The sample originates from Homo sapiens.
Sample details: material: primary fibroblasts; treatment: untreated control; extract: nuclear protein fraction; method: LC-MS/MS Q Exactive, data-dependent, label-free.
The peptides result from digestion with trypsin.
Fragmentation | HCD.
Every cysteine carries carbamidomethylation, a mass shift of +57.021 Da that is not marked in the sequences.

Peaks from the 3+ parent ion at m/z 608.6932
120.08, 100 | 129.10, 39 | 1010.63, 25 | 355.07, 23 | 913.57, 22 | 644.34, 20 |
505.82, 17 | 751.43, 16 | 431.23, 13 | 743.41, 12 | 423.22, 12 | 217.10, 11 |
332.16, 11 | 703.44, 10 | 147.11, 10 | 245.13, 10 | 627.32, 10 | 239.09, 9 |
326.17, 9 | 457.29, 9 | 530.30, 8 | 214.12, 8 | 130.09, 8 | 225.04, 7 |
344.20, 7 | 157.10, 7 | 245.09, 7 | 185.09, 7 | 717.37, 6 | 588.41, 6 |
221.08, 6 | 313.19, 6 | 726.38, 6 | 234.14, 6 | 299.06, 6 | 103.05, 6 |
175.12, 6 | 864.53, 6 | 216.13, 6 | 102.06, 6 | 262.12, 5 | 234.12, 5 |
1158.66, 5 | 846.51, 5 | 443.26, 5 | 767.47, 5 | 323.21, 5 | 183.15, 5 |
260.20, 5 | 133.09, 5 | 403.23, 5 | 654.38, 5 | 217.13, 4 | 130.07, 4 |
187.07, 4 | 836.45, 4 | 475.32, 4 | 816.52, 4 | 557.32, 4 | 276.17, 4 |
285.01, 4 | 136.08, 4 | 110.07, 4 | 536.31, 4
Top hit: SPFVVNVAPPLDLSKIK
Assignment confidence: 99%
Modified residues: none
Error: +1.1 ppm
Cleavages seen: 14 of 16
Taxon: Homo sapiens
Ion assignments: 120.08 -> immonium F, 129.10 -> y1-H2O, 1010.63 -> y9, 913.57 -> y8, 644.34 -> b6, 505.82 -> y9++, 431.23 -> b4, 743.41 -> b7, 423.22 -> internal PPLD, 332.16 -> b3, 703.44 -> y6, 147.11 -> y1, 245.13 -> internal PF, 627.32 -> b6-NH3, 326.17 -> internal PLD, 457.29 -> y8++, 530.30 -> b5, 214.12 -> internal VN, 130.09 -> y1-NH3, 344.20 -> internal PFV, 157.10 -> a2, 185.09 -> b2, 588.41 -> y5, 313.19 -> internal VVN, 726.38 -> b7-NH3, 216.13 -> internal SK, 443.26 -> internal PFVV, 260.20 -> y2, 403.23 -> a4, 217.13 -> internal PF-CO, 475.32 -> y4, 816.52 -> y7, 536.31 -> internal PPLDL